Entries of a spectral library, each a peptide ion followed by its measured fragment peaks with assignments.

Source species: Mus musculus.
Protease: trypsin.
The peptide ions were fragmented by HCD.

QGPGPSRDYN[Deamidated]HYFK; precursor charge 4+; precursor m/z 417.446
101.071	72	a1+
110.072	715	H immonium
119.049	54	?
120.081	328	F immonium
127.087	313	internal-GP-CO
129.102	440	y1-H2O+
130.086	358	y1-NH3+
136.076	999	Y immonium
140.082	274	?
141.066	155	?
147.113	412	y1+
155.082	182	internal-GP
156.077	97	?
168.077	444	b2-H2O+
169.061	136	b2-NH3+
225.098	78	internal-N[Deamidated]H-CO
250.119	50	?
253.093	54	internal-N[Deamidated]H
266.113	129	b3-NH3+
273.135	105	internal-HY-CO
276.171	58	y2-H2O+
283.144	185	?
294.181	328	y2+
297.655	199	y4++
301.130	176	internal-HY
322.151	108	b4-H2O+
324.659	62	?
367.659	76	?
371.176	59	y12++++
371.426	67	y12++++ isotope
387.662	69	?
388.844	78	?
389.184	127	b8-H2O++
398.176	61	?
422.190	82	?
430.187	69	?
436.188	189	?
443.206	58	y10+++
443.541	67	y10+++ isotope
444.696	90	?
450.702	98	?
455.693	74	?
456.220	79	internal-PSRD
456.544	48	?
457.245	215	y3+
462.215	57	y11+++
462.548	68	y11+++ isotope
464.699	157	?
504.221	47	?
513.231	106	?
528.231	176	b10-H2O++
546.232	50	?
594.303	154	y4+
596.760	94	b11-H2O++
615.781	67	y9++
637.256	94	?
692.817	63	y11++
709.330	59	y5+
734.310	148	internal-PSRDYN[Deamidated]
774.314	57	?
791.330	192	?
871.369	64	?
888.385	121	?
928.390	71	?
Conf.: firm

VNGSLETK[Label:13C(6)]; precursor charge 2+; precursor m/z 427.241
102.055	57	E immonium
110.072	112	?
117.103	117	?
127.087	117	?
129.102	88	?
130.086	58	?
131.028	56	?
135.122	419	y1-H2O+
136.076	128	?
136.106	189	y1-NH3+
141.102	54	?
147.113	69	?
153.133	389	y1+
169.097	382	?
171.149	120	?
172.072	108	internal-NG
173.128	107	internal-SL-CO
186.124	119	a2+
187.144	47	?
197.092	314	b2-NH3+
201.124	93	internal-SL
213.087	43	internal-ET-H2O
214.119	232	b2+
215.139	48	internal-LE-CO
224.066	57	?
225.051	43	?
231.098	43	internal-ET
236.170	191	y2-H2O+
240.134	174	internal-GSL-H2O
241.093	198	internal-NGS-H2O
243.134	170	internal-LE
253.177	57	?
254.181	999	y2+
258.145	79	internal-GSL
259.104	110	internal-NGS
267.108	49	?
268.129	50	?
309.156	47	?
313.150	55	?
327.166	64	?
337.151	84	?
344.181	50	internal-LET
347.202	55	?
354.177	102	?
355.161	83	?
359.192	42	?
360.678	46	?
365.213	387	y3-H2O+
380.192	54	?
383.223	209	y3+
387.187	48	internal-GSLE
438.198	45	?
466.192	60	?
478.297	42	y4-H2O+
484.204	48	?
496.307	226	y4+
583.339	106	y5+
622.350	78	y6-H2O+
640.361	595	y6+
655.342	44	?
719.367	154	?
736.391	65	y7-H2O+
737.377	458	y7-NH3+
754.404	580	y7+
Conf.: firm

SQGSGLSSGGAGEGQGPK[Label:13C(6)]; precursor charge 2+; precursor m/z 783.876
105.066	418	?
108.076	98	?
111.100	84	?
115.321	84	?
120.844	79	?
128.009	93	?
135.159	137	?
135.163	163	?
150.283	82	?
151.818	105	?
161.505	90	?
163.283	81	?
169.208	107	?
181.062	92	?
186.072	88	?
187.087	98	?
187.136	103	?
190.489	104	?
201.367	101	?
216.098	639	b2+
266.077	88	?
273.119	179	b3+
295.102	90	?
307.207	518	y3+
361.934	102	?
364.125	103	?
371.654	107	?
382.135	143	?
398.203	100	?
435.266	122	y4+
459.472	115	?
492.287	433	y5+
510.201	95	?
529.905	100	?
678.347	151	y7+
806.409	164	y9+
843.422	123	?
863.428	415	y10+
950.460	531	y11+
1037.498	999	y12+
1049.544	111	?
1351.649	171	y16+
Conf.: firm

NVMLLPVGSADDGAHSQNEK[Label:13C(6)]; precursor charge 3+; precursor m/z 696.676
104.053	201	M immonium
110.072	72	H immonium
115.087	65	?
127.087	154	?
135.122	153	y1-H2O+
136.106	76	y1-NH3+
141.102	420	?
153.133	135	y1+
155.081	133	?
157.134	65	?
169.097	659	?
169.134	544	?
183.149	89	?
186.124	999	a2+
197.129	213	?
211.144	90	?
214.119	602	b2+
217.137	242	?
226.119	354	?
236.170	75	?
245.132	258	?
254.150	81	internal-PVG
268.166	218	?
282.181	242	?
294.181	128	?
300.168	280	?
311.208	424	?
317.164	72	a3+
335.237	90	?
339.203	287	?
341.182	64	internal-PVGS
345.159	465	b3+
353.218	70	?
365.218	58	?
382.244	59	?
399.236	250	?
407.266	101	?
410.240	76	?
424.292	219	?
434.306	77	?
443.225	66	?
452.287	65	?
458.243	146	b4+
471.256	56	?
495.328	85	?
498.306	149	?
524.279	60	y4+
611.308	149	y5+
661.289	196	y13++
704.440	113	?
748.367	113	y6+
759.350	218	y15++
768.437	150	?
805.489	207	?
869.485	242	?
876.426	144	y8+
876.522	324	?
940.523	403	?
989.610	136	?
991.451	66	y9+
1053.607	186	?
1106.478	76	y10+
1124.637	57	?
1321.570	158	y13+
Conf.: firm

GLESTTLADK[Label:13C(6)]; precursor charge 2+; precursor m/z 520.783
101.071	37	?
102.055	150	E immonium
104.053	66	?
110.072	28	?
120.081	16	?
129.102	74	?
130.086	61	?
135.122	73	y1-H2O+
136.076	82	?
136.106	43	y1-NH3+
139.050	39	?
143.118	999	a2+
147.113	96	?
153.066	15	?
153.133	84	y1+
167.055	100	?
168.055	16	?
170.093	31	?
171.077	40	?
171.113	283	b2+
181.061	101	?
195.077	56	?
198.087	36	?
199.071	32	?
203.122	24	?
212.103	38	?
215.139	35	internal-TL
219.080	42	?
226.083	16	?
244.093	26	?
247.075	37	?
260.197	15	?
262.086	40	?
268.160	111	y2+
272.124	56	?
282.108	26	?
290.664	80	?
299.062	149	?
301.059	29	?
339.197	158	y3+
344.976	37	?
365.145	16	?
383.156	69	?
390.093	15	?
400.229	15	?
401.166	62	?
452.226	49	?
452.281	90	y4+
462.232	28	?
481.259	48	?
505.172	15	?
553.329	93	y5+
563.294	26	?
580.320	108	?
654.376	70	y6+
695.348	71	?
696.295	24	?
702.323	34	?
741.408	178	y7+
824.389	59	?
834.428	27	?
852.438	41	y8-H2O+
870.451	166	y8+
923.455	32	?
Conf.: firm